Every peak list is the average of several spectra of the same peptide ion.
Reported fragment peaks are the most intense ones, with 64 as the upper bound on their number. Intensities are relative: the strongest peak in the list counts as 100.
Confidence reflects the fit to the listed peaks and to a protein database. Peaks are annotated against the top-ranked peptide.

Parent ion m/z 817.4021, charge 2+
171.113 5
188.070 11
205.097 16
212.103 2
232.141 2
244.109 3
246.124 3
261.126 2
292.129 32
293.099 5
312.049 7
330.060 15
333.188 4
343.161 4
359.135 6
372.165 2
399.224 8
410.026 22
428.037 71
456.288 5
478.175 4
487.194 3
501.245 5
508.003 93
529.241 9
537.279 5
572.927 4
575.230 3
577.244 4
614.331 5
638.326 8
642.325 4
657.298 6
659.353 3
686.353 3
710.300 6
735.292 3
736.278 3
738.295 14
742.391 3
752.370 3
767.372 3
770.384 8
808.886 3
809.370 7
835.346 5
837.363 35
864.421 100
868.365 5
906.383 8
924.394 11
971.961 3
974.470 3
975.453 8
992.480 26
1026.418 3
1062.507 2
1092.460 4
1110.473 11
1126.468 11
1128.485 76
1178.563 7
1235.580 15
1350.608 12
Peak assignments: 232.14 [y(2)] | 333.19 [y(3)] | 537.28 [y(5)] | 638.33 [y(6)] | 767.37 [y(7)] | 864.42 [y(8)] | 992.48 [y(9)] | 1178.56 [y(10)] | 1235.58 [y(11)] | 1350.61 [y(12)] | 171.11 [b(2)] | 399.22 [b(4)] | 642.33 [b(6)] | 770.38 [b(7)] | 974.47 [y(9)-H2O] | 975.45 [y(9)-NH3] | 752.37 [b(7)-H2O] | 614.33 [a(6)] | 742.39 [a(7)] | 808.89 [p-NH3²⁺] | 343.16 [internal GIDG] | 359.14 [internal DGW] | 372.17 [internal GWQ] | 487.19 [internal DGWQ]
Match: IGIDGWQPETGFTGR
Probability: 99%
PTMs: none | Elemental formula: C73H108N20O23 | Theoretical neutral mass: 1632.7896 Da | Organism: Escherichia coli

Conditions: Species of origin: Escherichia coli. Method used for fragmentation: HCD.